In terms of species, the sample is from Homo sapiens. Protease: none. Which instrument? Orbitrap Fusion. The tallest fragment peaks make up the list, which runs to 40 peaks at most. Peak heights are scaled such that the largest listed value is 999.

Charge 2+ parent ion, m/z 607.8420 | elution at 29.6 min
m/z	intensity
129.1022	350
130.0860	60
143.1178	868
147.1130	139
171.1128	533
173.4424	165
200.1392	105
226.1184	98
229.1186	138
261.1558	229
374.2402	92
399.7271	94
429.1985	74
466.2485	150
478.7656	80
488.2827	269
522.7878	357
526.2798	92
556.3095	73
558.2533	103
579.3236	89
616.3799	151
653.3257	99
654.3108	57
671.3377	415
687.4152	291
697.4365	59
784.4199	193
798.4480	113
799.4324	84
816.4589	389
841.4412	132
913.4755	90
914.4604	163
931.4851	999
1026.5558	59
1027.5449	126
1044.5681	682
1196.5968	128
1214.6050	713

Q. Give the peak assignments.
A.
| m/z | ion |
|---|---|
| 147.11 | y1 +K |
| 261.16 | y2 +N |
| 374.24 | y3 +I |
| 488.28 | y4 +N |
| 616.38 | y5 +K |
| 687.42 | y6 +A |
| 816.46 | y7 +E |
| 931.49 | y8 +D |
| 466.25 | y8(2+) |
| 1044.57 | y9 +L |
| 522.79 | y9(2+) |
| 171.11 | b2 +AV |
| 841.44 | b8 |
| 129.10 | y1-H2O |
| 130.09 | y1-NH3 |
| 798.45 | y7-H2O |
| 799.43 | y7-NH3 |
| 399.73 | y7-H2O(2+) |
| 913.48 | y8-H2O |
| 914.46 | y8-NH3 |
| 1026.56 | y9-H2O |
| 1027.54 | y9-NH3 |
| 526.28 | b10-NH3(2+) |
| 143.12 | a2 |
| 200.14 | int. AK |
| 229.12 | int. LD |
| 429.20 | int. LDEA |

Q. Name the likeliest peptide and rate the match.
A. {"AVLDEAKNINK": "99%"}

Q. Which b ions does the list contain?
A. b2 and b8.

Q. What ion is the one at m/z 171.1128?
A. The peak at m/z 171.1128 belongs to b2, i.e. the first 2 residues (AV), charge 1+.

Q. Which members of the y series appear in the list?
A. y1, y2, y3, y4, y5, y6, y7, y8 and y9.